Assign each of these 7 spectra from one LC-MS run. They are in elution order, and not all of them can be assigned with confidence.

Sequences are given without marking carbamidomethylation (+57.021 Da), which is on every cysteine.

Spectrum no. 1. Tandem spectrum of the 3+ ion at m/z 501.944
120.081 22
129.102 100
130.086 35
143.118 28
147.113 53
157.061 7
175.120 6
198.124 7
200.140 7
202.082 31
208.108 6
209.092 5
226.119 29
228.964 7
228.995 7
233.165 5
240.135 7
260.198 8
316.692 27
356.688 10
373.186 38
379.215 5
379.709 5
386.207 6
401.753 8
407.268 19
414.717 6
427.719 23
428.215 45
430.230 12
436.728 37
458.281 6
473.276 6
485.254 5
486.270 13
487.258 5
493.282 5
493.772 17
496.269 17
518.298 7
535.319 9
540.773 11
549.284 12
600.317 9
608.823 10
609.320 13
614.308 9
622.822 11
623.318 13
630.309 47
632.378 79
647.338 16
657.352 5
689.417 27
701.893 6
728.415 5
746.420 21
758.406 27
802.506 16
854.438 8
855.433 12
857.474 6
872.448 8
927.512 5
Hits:
1. TGK(+14.02)EAEKNPQFIK (low)
2. TGKE(+14.02)AEKNPQFIK (very low)
3. TGKEAE(+14.02)KNPQFIK (very low)
Observed mass: 1502.810 Da
Ion assignments for the first candidate: 129.102 (y1-H2O) | 632.378 (y5) | 147.113 (y1) | 630.309 (b6) | 428.215 (b8-NH3++) | 373.186 (internal PQF) | 436.728 (b8++) | 130.086 (y1-NH3) | 226.119 (internal PQ) | 758.406 (b7) | 316.692 (y5++) | 427.719 (b8-H2O++) | 120.081 (imm. F) | 746.420 (y6) | 407.268 (y3) | 493.772 (y8-NH3++) | 496.269 (parent-NH3+++) | 486.270 (internal PQFI) | 623.318 (b11++ M+1) | 430.230 (b4) | 549.284 (b10++) | 622.822 (b11++) | 540.773 (b10-NH3++) | 535.319 (y4) | 614.308 (b11-NH3++) | 260.198 (y2) | 854.438 (b8-H2O) | 872.448 (b8) | 198.124 (internal PQ-CO) | 518.298 (y4-NH3) | 200.140 (internal GK(+14.02)) | 701.893 (y12++) | 379.709 (b7++) | 493.282 (y8-H2O++) | 485.254 (b9++)

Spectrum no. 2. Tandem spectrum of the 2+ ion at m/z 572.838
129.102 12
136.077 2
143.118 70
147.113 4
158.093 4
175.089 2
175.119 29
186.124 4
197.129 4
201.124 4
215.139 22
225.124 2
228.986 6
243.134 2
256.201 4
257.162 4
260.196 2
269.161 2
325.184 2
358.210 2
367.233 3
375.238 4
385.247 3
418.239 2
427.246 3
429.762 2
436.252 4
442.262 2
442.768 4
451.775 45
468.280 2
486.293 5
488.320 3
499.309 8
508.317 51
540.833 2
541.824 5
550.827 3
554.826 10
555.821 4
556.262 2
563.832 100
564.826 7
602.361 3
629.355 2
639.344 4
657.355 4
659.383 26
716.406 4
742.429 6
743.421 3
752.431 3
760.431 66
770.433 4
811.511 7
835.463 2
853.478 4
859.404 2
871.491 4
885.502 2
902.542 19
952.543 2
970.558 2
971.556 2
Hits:
1. ELK(+14.02)TGNLTVR (fairly high)
Formula: C49H89N15O16 | Theoretical neutral mass: 1143.6612 Da | Share of listed intensity explained: 73% | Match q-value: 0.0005 | Observed mass: 1143.661 Da
Ion assignments: 563.832 (parent-H2O++) | 760.431 (y7) | 508.317 (y9++) | 451.775 (y8++) | 175.119 (y1) | 659.383 (y6) | 215.139 (a2) | 902.542 (y8) | 499.309 (y9-H2O++) | 742.429 (y7-H2O) | 486.293 (b4) | 657.355 (b6) | 201.124 (internal TV) | 257.162 (y2-NH3) | 442.768 (y8-H2O++) | 436.252 (b8++) | 375.238 (y3) | 871.491 (b8) | 158.093 (y1-NH3) | 853.478 (b8-H2O) | 256.201 (internal LK(+14.02)) | 639.344 (b6-H2O) | 770.433 (b7) | 752.431 (b7-H2O) | 602.361 (y5) | 367.233 (b3-H2O) | 385.247 (b3) | 427.246 (b8-H2O++) | 488.320 (y4) | 952.543 (b9-H2O) | 243.134 (b2) | 358.210 (y3-NH3) | 971.556 (b9 M+1) | 970.558 (b9) | 468.280 (b4-H2O) | 225.124 (b2-H2O)

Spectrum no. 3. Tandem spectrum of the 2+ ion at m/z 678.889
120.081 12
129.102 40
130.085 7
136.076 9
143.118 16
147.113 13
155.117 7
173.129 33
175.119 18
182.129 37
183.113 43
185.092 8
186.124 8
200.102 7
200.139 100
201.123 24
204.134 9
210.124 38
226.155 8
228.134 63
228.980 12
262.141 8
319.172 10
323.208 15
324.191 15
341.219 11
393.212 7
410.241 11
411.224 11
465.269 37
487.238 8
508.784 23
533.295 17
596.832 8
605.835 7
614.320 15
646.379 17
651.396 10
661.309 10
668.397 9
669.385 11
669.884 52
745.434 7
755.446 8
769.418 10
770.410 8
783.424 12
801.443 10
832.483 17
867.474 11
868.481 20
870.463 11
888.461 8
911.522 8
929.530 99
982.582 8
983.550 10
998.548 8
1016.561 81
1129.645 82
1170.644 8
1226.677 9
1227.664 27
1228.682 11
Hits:
1. QVISPSVLK(+14.02)EDK (medium)
2. QVISPSVLKE(+14.02)DK (very low)
Observed mass: 1355.763 Da
Ion assignments for the first candidate: 200.139 (a2) | 929.530 (y8) | 1129.645 (y10) | 1016.561 (y9) | 228.134 (b2) | 669.884 (parent-H2O++) | 183.113 (internal IS-H2O) | 129.102 (y1-H2O) | 210.124 (b2-H2O) | 465.269 (y8++) | 173.129 (internal IS-CO) | 201.123 (internal IS) | 508.784 (y9++) | 646.379 (y5) | 832.483 (y7) | 533.295 (y4) | 323.208 (b3-H2O) | 324.191 (b3-NH3) | 147.113 (y1) | 411.224 (b4-NH3) | 410.241 (b4-H2O) | 341.219 (b3) | 668.397 (internal PSVLK(+14.02)E) | 998.548 (y9-H2O) | 185.092 (internal SP) | 262.141 (y2) | 911.522 (y8-H2O) | 596.832 (b11-H2O++) | 605.835 (b11++) | 130.085 (y1-NH3)

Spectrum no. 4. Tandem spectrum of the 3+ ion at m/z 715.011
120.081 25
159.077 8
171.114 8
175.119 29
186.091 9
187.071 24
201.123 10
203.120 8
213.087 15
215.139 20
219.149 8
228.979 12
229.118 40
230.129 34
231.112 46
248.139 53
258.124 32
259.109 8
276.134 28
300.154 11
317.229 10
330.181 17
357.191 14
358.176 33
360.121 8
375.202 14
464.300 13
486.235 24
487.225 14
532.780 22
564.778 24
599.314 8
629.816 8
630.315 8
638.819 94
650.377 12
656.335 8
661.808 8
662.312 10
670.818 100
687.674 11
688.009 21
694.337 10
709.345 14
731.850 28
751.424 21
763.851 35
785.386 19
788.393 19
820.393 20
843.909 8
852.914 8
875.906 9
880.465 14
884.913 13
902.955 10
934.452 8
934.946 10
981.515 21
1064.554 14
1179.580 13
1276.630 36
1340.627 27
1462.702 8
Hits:
1. QFVEIGEPDM(+15.99)TE(+14.02)SWFK(+14.02)R (very low)
Observed mass: 2142.011 Da
Ion assignments: 670.818 (y10++) | 638.819 (y10-CH4SO++) | 248.139 (a2) | 229.118 (internal VE) | 1276.630 (y10-CH4SO) | 763.851 (y12++) | 358.176 (b3-NH3) | 258.124 (b2-H2O) | 175.119 (y1) | 276.134 (b2) | 731.850 (y12-CH4SO++) | 1340.627 (y10) | 120.081 (imm. F) | 564.778 (y8++) | 486.235 (b4-H2O) | 187.071 (internal GE) | 532.780 (y8-CH4SO++) | 981.515 (y7) | 820.393 (y13++) | 788.393 (y13-CH4SO++) | 785.386 (b7-H2O) | 213.087 (internal PD) | 357.191 (b3-H2O) | 375.202 (b3) | 1064.554 (y8-CH4SO) | 880.465 (y6) | 464.300 (y3) | 1179.580 (y9-CH4SO) | 884.913 (y14++) | 650.377 (y4) | 300.154 (internal EIG) | 934.946 (y15++ M+1) | 662.312 (y10-H2O++ M+1) | 201.123 (internal VE-CO) | 317.229 (y2) | 875.906 (y14-H2O++) | 360.121 (internal PDM(+15.99)) | 159.077 (internal GE-CO) | 661.808 (y10-H2O++) | 259.109 (b2-NH3) | 852.914 (y14-CH4SO++) | 171.114 (internal IG) | 1462.702 (y12-CH4SO) | 599.314 (b5-H2O) | 934.452 (y15++) | 656.335 (b6-H2O)

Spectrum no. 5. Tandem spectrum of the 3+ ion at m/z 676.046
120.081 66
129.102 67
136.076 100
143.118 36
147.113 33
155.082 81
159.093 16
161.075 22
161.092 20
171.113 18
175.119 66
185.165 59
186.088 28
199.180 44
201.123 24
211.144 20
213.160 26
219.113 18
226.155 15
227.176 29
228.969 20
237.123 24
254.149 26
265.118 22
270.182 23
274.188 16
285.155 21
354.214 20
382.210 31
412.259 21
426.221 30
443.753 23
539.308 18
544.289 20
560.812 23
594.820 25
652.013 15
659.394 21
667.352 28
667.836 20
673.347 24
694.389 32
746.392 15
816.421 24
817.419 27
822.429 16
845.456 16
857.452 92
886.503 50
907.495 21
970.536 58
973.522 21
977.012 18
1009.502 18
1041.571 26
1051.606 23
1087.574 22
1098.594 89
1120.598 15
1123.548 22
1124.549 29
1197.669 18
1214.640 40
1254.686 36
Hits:
1. VLGLVDSKPGPN(+0.98)GGYLPTLK (low)
Observed mass: 2025.116 Da
Ion assignments: 136.076 (imm. Y) | 129.102 (y1-H2O) | 185.165 (a2) | 1214.640 (y12) | 147.113 (y1) | 213.160 (b2) | 270.182 (b3) | 907.495 (y18++) | 822.429 (y16++)

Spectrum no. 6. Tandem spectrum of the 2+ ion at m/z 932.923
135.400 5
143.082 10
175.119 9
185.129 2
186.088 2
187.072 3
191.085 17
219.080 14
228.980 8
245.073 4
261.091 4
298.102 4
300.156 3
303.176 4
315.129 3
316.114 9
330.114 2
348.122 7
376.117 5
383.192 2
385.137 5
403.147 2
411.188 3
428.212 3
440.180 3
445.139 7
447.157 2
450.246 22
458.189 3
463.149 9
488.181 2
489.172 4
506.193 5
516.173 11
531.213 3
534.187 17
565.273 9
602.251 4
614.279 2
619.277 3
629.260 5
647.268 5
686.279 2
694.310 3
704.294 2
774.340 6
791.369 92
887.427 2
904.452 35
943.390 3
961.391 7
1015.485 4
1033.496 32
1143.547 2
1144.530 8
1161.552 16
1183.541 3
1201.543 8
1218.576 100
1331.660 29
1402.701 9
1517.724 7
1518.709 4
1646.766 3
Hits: no confident match
Observed mass: 1863.831 Da

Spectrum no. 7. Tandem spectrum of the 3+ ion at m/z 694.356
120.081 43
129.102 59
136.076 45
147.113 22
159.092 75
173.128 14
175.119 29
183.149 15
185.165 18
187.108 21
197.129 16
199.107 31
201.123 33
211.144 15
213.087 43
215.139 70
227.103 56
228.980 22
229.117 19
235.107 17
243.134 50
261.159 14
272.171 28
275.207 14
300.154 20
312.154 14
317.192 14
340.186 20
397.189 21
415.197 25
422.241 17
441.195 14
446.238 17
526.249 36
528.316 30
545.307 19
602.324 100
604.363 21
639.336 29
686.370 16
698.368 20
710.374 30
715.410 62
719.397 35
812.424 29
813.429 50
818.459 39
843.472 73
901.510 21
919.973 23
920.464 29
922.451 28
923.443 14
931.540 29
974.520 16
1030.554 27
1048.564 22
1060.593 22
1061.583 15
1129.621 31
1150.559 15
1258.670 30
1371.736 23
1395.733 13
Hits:
1. IETNN(+0.98)LHEVESVLGVEAAR (medium)
2. IETN(+0.98)NLHEVESVLGVEAAR (very low)
Observed mass: 2080.046 Da
Ion assignments for the first candidate: 602.324 (y6) | 215.139 (a2) | 715.410 (y7) | 243.134 (b2) | 526.249 (b9++) | 1129.621 (y11) | 1258.670 (y12) | 812.424 (y15++) | 175.119 (y1) | 1030.554 (y10) | 919.973 (y17++) | 901.510 (y9) | 698.368 (y13++) | 300.154 (internal VEA) | 545.307 (y5) | 446.238 (y4) | 441.195 (b4-NH3) | 317.192 (y3) | 1395.733 (y13)

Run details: Conditions of this sample: organism: Metallosphaera javensis; material: whole cells; treatment: none (host monoculture). The digestion used trypsin. Spectra were recorded on Orbitrap Exploris 480 using HCD fragmentation.